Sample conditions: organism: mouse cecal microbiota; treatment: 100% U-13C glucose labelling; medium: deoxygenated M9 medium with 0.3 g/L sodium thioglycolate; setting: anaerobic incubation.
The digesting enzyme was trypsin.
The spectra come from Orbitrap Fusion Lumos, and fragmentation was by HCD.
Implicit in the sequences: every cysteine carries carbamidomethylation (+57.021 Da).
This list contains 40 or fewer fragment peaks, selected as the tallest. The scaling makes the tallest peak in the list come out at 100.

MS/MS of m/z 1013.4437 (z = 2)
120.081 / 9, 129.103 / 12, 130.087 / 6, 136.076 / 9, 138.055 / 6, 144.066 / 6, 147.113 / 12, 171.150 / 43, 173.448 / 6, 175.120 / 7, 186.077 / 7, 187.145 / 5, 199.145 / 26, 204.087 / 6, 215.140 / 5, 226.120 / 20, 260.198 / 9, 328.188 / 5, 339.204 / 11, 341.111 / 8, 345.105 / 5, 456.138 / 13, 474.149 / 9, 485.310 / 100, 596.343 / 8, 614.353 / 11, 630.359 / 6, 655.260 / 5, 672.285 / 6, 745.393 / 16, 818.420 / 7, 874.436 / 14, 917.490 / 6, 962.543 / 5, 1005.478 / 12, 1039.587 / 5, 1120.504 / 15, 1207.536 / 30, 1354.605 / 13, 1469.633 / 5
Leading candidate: VVEDNDFSDMEMEPQIK (99%)
Formula: C85H132N20O33S2 | Monoisotopic mass: 2024.8707 Da | Error: +1.1 ppm | Bond coverage: 13 of 16 | Observed mass: 2024.873 Da | Stretches of unproven order: D4-N5, P14-Q15
Ion assignments: y4 485.31, a2 171.15, y10 1207.54, b2 199.15, int(PQ) 226.12, y6 745.39, y9 1120.50, y7 874.44, y11 1354.61, y1-H2O 129.10, y1 147.11, y8 1005.48, y5 614.35, int(PQI) 339.20, int(EDND) 474.15, imm F 120.08, y2 260.20, y5-H2O 596.34, y1-NH3 130.09, b6 672.29, b6-NH3 655.26, b3 328.19, y12 1469.63, int(DND) 345.11